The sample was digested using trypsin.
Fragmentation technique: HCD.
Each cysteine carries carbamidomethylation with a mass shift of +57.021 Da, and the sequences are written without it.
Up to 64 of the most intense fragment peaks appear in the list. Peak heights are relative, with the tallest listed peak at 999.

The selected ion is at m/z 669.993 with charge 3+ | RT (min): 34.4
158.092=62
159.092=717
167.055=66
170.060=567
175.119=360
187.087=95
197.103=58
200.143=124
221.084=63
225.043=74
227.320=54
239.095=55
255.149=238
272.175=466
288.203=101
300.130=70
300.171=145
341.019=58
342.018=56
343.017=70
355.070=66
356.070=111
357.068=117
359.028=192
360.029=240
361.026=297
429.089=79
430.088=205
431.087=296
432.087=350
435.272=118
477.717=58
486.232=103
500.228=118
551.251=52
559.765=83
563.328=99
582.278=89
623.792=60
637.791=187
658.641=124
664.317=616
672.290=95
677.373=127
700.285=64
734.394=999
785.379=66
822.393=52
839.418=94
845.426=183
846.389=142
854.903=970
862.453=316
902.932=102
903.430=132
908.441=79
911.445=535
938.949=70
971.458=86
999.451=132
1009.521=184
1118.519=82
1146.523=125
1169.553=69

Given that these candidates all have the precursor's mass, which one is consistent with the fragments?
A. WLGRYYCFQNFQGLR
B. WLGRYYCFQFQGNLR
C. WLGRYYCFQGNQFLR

Chosen: C (WLGRYYCFQGNQFLR).

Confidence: confident, 99%
Explained peaks: y1-NH3 at 158.092, imm(W) at 159.092, y1 at 175.119, a2 at 272.175, y2 at 288.203, int QGN at 300.130, b2 at 300.171, y3 at 435.272, b7++ at 500.228, y4 at 563.328, b9++ at 637.791, precursor-NH3+++ at 664.317, y5 at 677.373, y6 at 734.394, b6-NH3 at 822.393, b6 at 839.418, y7-NH3 at 845.426, y13-NH3++ at 846.389, y13++ at 854.903, y7 at 862.453, y14-NH3++ at 902.932, y14-NH3++ iso1 at 903.430, y14++ at 911.445, a7 at 971.458, b7 at 999.451, y8 at 1009.521, a8 at 1118.519, b8 at 1146.523, y9 at 1169.553